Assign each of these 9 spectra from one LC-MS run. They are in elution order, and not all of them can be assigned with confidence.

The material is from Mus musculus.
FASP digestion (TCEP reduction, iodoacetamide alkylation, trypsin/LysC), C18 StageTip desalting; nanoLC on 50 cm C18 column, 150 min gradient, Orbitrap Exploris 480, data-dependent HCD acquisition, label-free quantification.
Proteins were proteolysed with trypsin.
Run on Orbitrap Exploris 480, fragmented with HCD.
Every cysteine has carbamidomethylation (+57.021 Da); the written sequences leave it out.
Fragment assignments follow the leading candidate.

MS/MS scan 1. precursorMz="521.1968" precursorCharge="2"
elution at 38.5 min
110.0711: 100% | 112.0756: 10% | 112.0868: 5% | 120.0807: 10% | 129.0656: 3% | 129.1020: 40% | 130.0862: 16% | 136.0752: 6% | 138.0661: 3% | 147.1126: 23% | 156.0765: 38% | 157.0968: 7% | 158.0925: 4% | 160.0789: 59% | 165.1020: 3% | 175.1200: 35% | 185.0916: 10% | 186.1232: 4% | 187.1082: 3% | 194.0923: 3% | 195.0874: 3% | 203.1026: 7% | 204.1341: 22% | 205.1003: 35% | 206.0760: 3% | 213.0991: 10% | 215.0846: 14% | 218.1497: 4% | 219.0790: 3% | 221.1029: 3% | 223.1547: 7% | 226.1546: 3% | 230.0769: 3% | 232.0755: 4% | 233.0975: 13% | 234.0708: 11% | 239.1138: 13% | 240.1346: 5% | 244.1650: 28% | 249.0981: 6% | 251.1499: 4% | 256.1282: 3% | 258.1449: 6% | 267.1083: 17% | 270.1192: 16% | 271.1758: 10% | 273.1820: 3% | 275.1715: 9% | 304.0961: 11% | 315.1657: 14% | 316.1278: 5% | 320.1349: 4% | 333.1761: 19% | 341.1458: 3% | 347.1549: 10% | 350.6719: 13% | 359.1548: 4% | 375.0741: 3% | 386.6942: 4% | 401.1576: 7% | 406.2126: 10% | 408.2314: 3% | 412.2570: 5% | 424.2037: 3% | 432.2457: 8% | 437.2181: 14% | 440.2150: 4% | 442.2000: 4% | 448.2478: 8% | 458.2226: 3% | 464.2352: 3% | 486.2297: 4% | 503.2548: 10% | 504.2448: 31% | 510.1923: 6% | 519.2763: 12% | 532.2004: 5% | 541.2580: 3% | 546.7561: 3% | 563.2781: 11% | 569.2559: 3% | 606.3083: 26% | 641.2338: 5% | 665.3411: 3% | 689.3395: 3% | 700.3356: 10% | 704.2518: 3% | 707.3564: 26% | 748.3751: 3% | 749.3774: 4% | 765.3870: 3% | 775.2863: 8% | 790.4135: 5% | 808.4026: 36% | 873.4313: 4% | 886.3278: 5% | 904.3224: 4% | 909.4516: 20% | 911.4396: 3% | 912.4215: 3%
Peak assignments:
156.0765  y1
213.0991  y2
270.1192  y3
401.1576  y4
532.2004  y5
704.2518  y7
775.2863  y8
904.3224  y9
267.1083  b2
510.1923  b5
641.2338  b6
886.3278  b9
138.0661  y1-H2O
195.0874  y2-H2O
249.0981  b2-H2O
320.1349  b3-H2O
239.1138  a2
304.0961  int. GDM
110.0711  immonium H
Sequences that fit: {"HEAGDMMGGH": "99%"}
Molecular formula: C40H60N14O15S2; Calculated monoisotopic mass: 1040.3804 Da; Matched intensity: 24%; Backbone bonds with an ion: 8 of 9; Protein's organism: Mus musculus; Cleavage: one end was not made by the enzyme

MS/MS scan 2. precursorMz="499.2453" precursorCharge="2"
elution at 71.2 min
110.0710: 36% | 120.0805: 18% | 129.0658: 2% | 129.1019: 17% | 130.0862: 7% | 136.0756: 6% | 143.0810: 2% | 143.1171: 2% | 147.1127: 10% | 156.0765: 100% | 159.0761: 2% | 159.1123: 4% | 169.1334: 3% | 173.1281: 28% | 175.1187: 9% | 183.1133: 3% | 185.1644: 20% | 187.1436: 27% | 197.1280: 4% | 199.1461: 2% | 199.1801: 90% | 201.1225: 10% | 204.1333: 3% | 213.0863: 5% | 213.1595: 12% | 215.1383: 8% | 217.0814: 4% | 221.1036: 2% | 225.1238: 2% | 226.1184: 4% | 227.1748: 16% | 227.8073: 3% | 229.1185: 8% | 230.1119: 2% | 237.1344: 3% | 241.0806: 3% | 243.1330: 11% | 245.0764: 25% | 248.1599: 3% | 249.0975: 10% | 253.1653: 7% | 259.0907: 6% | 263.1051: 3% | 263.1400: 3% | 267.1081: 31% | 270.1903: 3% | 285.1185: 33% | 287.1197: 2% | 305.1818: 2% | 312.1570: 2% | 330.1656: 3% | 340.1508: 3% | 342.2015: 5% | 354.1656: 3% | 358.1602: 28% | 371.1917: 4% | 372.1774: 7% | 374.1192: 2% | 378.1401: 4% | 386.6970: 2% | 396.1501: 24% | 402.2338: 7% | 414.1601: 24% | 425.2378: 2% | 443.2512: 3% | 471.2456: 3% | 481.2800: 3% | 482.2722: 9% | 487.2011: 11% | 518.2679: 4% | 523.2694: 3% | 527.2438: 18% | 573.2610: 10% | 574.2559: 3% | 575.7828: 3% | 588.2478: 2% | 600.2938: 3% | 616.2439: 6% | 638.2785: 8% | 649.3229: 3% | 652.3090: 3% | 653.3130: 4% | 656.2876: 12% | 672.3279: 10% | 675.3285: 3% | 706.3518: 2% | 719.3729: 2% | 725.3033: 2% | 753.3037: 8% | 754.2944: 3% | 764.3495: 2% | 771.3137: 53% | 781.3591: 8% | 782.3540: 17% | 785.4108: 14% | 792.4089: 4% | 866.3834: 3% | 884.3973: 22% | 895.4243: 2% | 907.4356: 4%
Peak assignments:
156.0765  y1
285.1185  y2
414.1601  y3
527.2438  y4
656.2876  y5
771.3137  y6
884.3973  y7
227.1748  b2
342.2015  b3
471.2456  b4
267.1081  y2-H2O
396.1501  y3-H2O
638.2785  y5-H2O
753.3037  y6-H2O
866.3834  y7-H2O
199.1801  a2
443.2512  a4
201.1225  int. LD-CO
215.1383  int. EI-CO
217.0814  int. DE-CO
225.1238  int. EI-H2O
229.1185  int. LD
241.0806  int. EE-H2O
243.1330  int. EI
245.0764  int. DE
259.0907  int. EE
340.1508  int. LDE-H2O
354.1656  int. EIE-H2O
358.1602  int. LDE
372.1774  int. EIE
487.2011  int. DEIE
110.0710  immonium H
Sequences that fit: {"ILDEIEEH": "99%"}
Molecular formula: C43H68N10O17; Calculated monoisotopic mass: 996.4764 Da; Matched intensity: 61%; Backbone bonds with an ion: 7 of 7; Protein's organism: Mus musculus; Cleavage: one end was not made by the enzyme

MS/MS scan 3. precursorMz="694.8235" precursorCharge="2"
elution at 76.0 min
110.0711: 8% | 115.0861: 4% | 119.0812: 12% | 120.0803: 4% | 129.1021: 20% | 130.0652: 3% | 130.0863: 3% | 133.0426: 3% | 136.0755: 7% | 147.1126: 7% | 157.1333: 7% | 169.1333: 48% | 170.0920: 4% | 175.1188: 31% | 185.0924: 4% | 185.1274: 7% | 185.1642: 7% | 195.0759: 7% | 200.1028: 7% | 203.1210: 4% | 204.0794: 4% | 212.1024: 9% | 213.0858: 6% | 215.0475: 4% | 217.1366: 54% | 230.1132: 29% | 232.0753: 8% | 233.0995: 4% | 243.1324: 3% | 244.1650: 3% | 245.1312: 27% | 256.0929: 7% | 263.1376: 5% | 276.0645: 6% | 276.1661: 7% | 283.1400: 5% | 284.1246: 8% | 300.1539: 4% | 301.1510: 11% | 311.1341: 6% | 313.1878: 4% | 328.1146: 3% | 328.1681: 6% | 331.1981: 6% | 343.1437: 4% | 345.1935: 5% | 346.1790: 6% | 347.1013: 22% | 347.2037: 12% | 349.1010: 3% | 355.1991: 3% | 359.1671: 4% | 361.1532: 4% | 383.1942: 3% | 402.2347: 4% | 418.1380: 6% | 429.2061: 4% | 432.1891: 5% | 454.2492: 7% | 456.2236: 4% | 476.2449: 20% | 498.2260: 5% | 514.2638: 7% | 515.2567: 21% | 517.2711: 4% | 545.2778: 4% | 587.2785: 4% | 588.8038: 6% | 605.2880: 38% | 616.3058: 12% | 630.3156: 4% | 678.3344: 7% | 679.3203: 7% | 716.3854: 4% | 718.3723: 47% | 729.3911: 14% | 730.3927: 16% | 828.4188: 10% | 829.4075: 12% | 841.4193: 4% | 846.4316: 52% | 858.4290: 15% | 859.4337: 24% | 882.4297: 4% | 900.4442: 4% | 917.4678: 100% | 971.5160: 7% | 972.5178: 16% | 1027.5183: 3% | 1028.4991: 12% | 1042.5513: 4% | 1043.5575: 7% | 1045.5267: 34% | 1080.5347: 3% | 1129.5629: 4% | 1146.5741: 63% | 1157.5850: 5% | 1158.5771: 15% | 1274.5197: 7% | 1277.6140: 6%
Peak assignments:
175.1188  y1
515.2567  y4
616.3058  y5
729.3911  y6
858.4290  y7
971.5160  y8
1042.5513  y9
1157.5850  y10
232.0753  b2
347.1013  b3
418.1380  b4
498.2260  y4-NH3
204.0794  a2
133.0426  immonium C(cam)
Sequences that fit: {"ACDALELTPQDR": "90%"}
Molecular formula: C56H93N17O22S; Calculated monoisotopic mass: 1387.6402 Da; Matched intensity: 14%; Backbone bonds with an ion: 8 of 11; Protein's organism: Mus musculus; Cleavage: one end was not made by the enzyme

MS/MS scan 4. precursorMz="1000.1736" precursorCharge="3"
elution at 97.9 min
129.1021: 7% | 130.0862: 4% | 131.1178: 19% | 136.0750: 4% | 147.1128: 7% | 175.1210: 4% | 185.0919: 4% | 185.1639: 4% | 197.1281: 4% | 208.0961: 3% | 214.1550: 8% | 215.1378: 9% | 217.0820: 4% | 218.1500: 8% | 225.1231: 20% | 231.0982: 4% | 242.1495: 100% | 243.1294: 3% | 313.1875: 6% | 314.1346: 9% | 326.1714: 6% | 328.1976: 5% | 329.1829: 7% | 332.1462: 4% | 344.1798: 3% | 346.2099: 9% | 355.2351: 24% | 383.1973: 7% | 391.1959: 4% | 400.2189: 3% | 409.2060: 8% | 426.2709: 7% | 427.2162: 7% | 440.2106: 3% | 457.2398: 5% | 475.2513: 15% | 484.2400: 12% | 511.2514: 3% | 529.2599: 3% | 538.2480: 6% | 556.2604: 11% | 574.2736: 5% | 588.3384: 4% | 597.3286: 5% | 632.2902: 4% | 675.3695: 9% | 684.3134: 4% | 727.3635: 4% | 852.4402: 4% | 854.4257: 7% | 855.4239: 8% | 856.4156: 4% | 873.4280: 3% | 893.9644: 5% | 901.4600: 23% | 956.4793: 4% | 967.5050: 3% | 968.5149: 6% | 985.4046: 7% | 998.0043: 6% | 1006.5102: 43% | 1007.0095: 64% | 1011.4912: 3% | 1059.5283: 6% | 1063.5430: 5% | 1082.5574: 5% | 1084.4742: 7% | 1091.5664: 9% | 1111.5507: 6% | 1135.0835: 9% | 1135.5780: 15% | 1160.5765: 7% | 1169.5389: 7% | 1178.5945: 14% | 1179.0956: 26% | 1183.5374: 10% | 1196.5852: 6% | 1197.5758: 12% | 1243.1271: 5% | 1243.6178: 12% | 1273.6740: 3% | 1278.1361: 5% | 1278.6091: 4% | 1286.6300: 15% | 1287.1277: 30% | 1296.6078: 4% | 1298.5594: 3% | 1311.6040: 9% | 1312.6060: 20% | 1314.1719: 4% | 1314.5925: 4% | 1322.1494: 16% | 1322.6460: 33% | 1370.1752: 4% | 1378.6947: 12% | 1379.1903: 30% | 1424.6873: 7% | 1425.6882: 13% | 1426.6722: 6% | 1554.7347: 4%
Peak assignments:
147.1128  y1
218.1500  y2
346.2099  y3
475.2513  y4
588.3384  y5
675.3695  y6
901.4600  y8
1059.5283  y10
1160.5765  y11
1273.6740  y12
1006.5102  y18(2+)
1091.5664  y20(2+)
1135.0835  y21(2+)
1178.5945  y22(2+)
1243.1271  y23(2+)
1286.6300  y24(2+)
1322.1494  y25(2+)
1378.6947  y26(2+)
242.1495  b2
355.2351  b3
426.2709  b4
873.4280  b9
129.1021  y1-H2O
130.0862  y1-NH3
328.1976  y3-H2O
329.1829  y3-NH3
457.2398  y4-H2O
998.0043  y18-NH3(2+)
1082.5574  y20-H2O(2+)
1278.1361  y24-NH3(2+)
1370.1752  y26-NH3(2+)
225.1231  b2-NH3
855.4239  b9-H2O
856.4156  b9-NH3
968.5149  b10-H2O
854.4257  b16-NH3(2+)
1196.5852  b23-H2O(2+)
214.1550  a2
197.1281  int. LT-H2O
215.1378  int. LT
217.0820  int. SE
313.1875  int. QIA
314.1346  int. PES
400.2189  int. QIAS
427.2162  int. PESI
556.2604  int. PESIE
1007.0095  y18(2+)+i
1135.5780  y21(2+)+i
1179.0956  y22(2+)+i
1287.1277  y24(2+)+i
1322.6460  y25(2+)+i
1379.1903  y26(2+)+i
Sequences that fit: {"IQIASESSGIPERPCVLTGTPESIEQAK as its M+1 isotope": "85%", "another sequence or form": "15%"}
Molecular formula: C127H213N35O46S; Calculated monoisotopic mass: 2996.5125 Da; Matched intensity: 71%; Backbone bonds with an ion: 19 of 27; Protein's organism: Mus musculus

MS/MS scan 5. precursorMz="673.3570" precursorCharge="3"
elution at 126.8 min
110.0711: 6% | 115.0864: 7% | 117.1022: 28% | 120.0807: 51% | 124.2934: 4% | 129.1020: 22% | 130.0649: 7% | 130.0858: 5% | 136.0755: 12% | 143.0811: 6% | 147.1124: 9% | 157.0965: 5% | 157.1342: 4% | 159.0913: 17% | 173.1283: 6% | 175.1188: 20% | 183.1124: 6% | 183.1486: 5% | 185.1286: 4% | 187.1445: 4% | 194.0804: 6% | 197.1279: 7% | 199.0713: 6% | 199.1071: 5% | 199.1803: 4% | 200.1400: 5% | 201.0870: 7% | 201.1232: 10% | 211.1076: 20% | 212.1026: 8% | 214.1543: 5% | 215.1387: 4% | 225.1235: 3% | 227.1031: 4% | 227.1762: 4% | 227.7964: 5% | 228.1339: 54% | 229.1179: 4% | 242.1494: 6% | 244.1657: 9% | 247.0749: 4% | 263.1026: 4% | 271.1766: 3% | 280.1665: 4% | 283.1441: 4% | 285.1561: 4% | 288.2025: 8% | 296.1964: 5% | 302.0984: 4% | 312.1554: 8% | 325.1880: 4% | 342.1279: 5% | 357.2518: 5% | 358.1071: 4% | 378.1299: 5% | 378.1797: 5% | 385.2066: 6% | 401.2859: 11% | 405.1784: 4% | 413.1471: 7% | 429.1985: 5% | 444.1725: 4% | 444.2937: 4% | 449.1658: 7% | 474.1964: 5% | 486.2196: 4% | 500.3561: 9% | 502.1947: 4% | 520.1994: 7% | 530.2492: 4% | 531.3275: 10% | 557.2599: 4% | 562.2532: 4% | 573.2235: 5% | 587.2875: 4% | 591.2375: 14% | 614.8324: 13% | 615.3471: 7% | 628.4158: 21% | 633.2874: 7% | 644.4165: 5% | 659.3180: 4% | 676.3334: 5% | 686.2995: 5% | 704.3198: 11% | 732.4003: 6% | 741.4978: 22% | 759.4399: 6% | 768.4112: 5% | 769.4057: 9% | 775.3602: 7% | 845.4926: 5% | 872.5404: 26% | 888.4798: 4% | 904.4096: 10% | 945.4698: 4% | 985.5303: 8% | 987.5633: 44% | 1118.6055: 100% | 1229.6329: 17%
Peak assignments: nothing assigned
Sequences that fit: unidentified

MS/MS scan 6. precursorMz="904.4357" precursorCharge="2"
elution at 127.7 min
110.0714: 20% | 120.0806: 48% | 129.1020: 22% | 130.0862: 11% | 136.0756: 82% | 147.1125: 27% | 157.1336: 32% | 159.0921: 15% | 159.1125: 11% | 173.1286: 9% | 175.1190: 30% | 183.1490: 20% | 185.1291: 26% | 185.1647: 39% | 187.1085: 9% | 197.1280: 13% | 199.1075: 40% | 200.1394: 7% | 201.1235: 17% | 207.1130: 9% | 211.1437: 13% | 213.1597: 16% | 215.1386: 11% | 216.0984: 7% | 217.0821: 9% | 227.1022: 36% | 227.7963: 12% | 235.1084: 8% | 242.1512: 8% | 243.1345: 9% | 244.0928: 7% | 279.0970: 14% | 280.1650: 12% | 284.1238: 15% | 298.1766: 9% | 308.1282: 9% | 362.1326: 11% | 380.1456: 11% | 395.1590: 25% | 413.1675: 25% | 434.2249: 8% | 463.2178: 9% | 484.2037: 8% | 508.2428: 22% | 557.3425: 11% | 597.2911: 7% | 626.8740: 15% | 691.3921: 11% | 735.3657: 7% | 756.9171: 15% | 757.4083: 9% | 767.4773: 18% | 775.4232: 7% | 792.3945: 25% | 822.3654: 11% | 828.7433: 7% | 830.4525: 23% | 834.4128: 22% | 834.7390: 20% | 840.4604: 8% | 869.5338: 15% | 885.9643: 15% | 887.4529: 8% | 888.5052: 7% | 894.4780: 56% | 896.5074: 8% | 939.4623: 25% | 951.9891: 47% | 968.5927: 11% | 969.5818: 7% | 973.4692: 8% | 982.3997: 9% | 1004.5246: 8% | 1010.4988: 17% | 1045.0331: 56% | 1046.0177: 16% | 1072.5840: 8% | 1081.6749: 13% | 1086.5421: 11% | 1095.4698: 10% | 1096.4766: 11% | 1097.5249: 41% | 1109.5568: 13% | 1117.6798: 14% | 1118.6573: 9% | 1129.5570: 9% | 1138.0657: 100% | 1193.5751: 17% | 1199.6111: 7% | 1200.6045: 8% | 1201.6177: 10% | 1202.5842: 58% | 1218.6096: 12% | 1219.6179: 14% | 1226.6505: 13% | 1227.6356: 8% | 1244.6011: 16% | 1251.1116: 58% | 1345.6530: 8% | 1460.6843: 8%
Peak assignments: nothing assigned
Sequences that fit: no reliable match

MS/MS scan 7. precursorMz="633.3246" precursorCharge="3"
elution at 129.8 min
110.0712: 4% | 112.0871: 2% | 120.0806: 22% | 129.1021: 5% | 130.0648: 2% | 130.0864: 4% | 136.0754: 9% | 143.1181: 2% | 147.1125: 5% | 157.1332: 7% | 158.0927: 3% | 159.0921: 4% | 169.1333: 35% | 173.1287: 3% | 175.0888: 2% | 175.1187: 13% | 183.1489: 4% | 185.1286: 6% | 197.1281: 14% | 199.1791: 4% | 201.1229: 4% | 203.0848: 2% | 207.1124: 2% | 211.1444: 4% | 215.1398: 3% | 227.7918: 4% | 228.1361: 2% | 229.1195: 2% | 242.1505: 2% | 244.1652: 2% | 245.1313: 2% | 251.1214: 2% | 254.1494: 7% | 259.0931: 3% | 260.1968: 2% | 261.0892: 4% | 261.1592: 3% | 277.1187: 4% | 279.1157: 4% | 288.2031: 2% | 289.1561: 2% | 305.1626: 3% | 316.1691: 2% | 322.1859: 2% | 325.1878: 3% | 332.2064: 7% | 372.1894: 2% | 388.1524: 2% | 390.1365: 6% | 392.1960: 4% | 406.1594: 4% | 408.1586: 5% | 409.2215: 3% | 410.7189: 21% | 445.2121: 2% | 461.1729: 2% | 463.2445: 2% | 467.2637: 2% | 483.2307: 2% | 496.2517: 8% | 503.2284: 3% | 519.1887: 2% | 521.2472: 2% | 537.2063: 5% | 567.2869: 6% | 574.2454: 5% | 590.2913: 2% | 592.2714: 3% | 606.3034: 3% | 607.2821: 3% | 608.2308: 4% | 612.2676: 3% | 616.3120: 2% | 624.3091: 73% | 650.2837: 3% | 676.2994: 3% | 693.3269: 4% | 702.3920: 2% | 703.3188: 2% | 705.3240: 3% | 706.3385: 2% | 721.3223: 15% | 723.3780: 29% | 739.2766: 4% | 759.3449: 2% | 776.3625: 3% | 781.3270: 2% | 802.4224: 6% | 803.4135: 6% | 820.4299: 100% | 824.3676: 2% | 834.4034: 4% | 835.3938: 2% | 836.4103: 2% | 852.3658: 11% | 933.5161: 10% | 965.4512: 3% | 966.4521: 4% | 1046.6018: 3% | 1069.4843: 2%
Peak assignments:
175.1187  y1
322.1859  y2
409.2215  y3
496.2517  y4
567.2869  y5
624.3091  y6
723.3780  y7
820.4299  y8
410.7189  y8(2+)
933.5161  y9
467.2637  y9(2+)
1046.6018  y10
185.1286  b2
316.1691  b3
445.2121  b4
721.3223  b6
852.3658  b7
965.4512  b8
158.0927  y1-NH3
305.1626  y2-NH3
392.1960  y3-NH3
606.3034  y6-H2O
607.2821  y6-NH3
802.4224  y8-H2O
803.4135  y8-NH3
703.3188  b6-H2O
157.1332  a2
693.3269  a6
824.3676  a7
169.1333  int. PV-CO
175.0888  int. AM-CO
183.1489  int. LP-CO
197.1281  int. PV
203.0848  int. AM
211.1444  int. LP
228.1361  int. VGA
245.1313  int. MI
251.1214  int. FM-CO
254.1494  int. PVG
259.0931  int. Q(+0.98)E
261.0892  int. MQ(+0.98)
277.1187  int. EF
279.1157  int. FM
325.1878  int. PVGA
388.1524  int. Q(+0.98)EF-H2O
406.1594  int. Q(+0.98)EF
408.1586  int. EFM
461.1729  int. AMQ(+0.98)E
112.0871  immonium R-NH3
120.0806  immonium F
Sequences that fit: {"LAMQ(+0.98)EFMILPVGASSFR": "99%"}
Molecular formula: C86H136N20O24S2; Calculated monoisotopic mass: 1896.9478 Da; Matched intensity: 76%; Backbone bonds with an ion: 14 of 16

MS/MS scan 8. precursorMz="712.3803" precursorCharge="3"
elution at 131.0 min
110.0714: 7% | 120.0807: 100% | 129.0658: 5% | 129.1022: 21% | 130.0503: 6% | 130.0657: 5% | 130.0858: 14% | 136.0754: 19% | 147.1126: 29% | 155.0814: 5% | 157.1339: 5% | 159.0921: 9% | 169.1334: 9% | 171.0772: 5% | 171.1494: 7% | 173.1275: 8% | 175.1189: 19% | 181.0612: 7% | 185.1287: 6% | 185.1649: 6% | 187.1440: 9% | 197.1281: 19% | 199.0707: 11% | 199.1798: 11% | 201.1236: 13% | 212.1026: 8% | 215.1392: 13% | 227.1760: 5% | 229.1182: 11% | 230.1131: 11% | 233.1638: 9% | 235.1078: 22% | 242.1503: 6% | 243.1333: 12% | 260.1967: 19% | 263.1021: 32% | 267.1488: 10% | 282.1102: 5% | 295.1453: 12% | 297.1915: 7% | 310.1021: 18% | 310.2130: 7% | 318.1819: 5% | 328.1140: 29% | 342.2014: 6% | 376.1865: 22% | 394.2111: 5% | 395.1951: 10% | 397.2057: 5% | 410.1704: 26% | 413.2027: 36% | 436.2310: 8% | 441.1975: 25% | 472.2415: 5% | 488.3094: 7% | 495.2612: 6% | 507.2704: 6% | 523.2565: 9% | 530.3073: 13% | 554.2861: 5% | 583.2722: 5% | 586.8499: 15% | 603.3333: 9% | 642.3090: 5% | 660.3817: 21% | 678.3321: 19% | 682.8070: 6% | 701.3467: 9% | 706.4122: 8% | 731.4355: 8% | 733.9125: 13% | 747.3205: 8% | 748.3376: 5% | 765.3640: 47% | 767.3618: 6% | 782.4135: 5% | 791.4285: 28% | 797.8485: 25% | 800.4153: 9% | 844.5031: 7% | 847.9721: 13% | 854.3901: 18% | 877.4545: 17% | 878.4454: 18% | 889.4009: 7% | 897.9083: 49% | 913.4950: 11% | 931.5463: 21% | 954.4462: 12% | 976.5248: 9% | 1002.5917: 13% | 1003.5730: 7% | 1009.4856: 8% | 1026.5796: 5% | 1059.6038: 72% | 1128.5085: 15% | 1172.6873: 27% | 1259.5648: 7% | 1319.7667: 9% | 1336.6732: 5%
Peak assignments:
147.1126  y1
260.1967  y2
488.3094  y4
603.3333  y5
731.4355  y6
844.5031  y7
931.5463  y8
1002.5917  y9
1059.6038  y10
530.3073  y10(2+)
1172.6873  y11
586.8499  y11(2+)
1319.7667  y12
660.3817  y12(2+)
733.9125  y13(2+)
791.4285  y14(2+)
847.9721  y15(2+)
199.0707  b2
328.1140  b3
441.1975  b4
554.2861  b5
129.1022  y1-H2O
130.0858  y1-NH3
181.0612  b2-H2O
310.1021  b3-H2O
171.0772  a2
413.2027  a4
242.1503  int. LGA
318.1819  int. FLG
342.2014  int. IID
376.1865  int. IDF
410.1704  int. DFF
472.2415  int. KDEV
523.2565  int. IDFF
120.0807  immonium F
Sequences that fit: {"ES(-18.01)EIIDFFLGASLKDEVLK": "45%", "E(-18.01)SEIIDFFLGASLKDEVLK": "40%", "ESE(-18.01)IIDFFLGASLKDEVLK": "5%"}
Protein's organism: Mus musculus

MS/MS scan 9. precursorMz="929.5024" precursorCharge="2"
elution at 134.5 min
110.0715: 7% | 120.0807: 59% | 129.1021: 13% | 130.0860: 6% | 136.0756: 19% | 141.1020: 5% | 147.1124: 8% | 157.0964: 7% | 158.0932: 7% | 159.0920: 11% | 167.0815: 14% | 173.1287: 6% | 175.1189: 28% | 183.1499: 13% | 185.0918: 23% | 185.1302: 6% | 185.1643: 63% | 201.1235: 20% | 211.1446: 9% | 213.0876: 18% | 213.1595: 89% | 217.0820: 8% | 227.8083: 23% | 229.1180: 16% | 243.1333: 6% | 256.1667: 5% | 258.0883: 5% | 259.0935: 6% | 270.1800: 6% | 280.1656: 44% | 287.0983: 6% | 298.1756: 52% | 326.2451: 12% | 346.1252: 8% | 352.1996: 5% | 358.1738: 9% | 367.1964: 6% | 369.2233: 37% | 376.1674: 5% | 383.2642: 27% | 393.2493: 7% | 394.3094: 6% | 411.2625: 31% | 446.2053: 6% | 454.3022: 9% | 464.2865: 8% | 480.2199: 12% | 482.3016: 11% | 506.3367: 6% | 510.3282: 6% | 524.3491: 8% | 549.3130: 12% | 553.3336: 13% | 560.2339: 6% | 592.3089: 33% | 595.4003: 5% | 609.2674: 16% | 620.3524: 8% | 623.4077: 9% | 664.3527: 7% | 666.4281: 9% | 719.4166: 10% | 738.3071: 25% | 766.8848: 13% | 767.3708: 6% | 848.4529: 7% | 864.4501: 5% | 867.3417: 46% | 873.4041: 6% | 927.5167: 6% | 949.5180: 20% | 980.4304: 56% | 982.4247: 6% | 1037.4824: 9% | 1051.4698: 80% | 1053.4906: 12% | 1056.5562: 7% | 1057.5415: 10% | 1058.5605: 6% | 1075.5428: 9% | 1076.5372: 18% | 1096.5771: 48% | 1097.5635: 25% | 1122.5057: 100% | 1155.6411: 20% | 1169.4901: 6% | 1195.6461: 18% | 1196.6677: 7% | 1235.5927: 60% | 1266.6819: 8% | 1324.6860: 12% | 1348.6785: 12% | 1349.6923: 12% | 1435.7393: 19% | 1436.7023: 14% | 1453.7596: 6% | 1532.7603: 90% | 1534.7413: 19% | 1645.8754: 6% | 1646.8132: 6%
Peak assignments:
175.1189  y1
480.2199  y3
609.2674  y4
738.3071  y5
867.3417  y6
980.4304  y7
1051.4698  y8
1122.5057  y9
1235.5927  y10
1348.6785  y11
1532.7603  y13
766.8848  y13(2+)
213.1595  b2
326.2451  b3
510.3282  b5
623.4077  b6
158.0932  y1-NH3
864.4501  y15-NH3(2+)
185.1643  a2
157.0964  int. PS-CO
167.0815  int. PS-H2O
173.1287  int. SL-CO
183.1499  int. LP-CO
185.0918  int. PS
185.1302  int. LA
201.1235  int. SL
211.1446  int. LP
217.0820  int. ES
243.1333  int. LE
256.1667  int. LAA
259.0935  int. EE
280.1656  int. LPS-H2O
298.1756  int. LPS
346.1252  int. EES
411.2625  int. LPSL
553.3336  int. PSLLAA
159.0920  immonium W
1349.6923  y11+i
Sequences that fit: {"LVLPSLLAALEEESW(+31.99)R": "90%"}
Molecular formula: C84H136N20O27; Calculated monoisotopic mass: 1856.9884 Da; Matched intensity: 57%; Backbone bonds with an ion: 12 of 15; Protein's organism: Mus musculus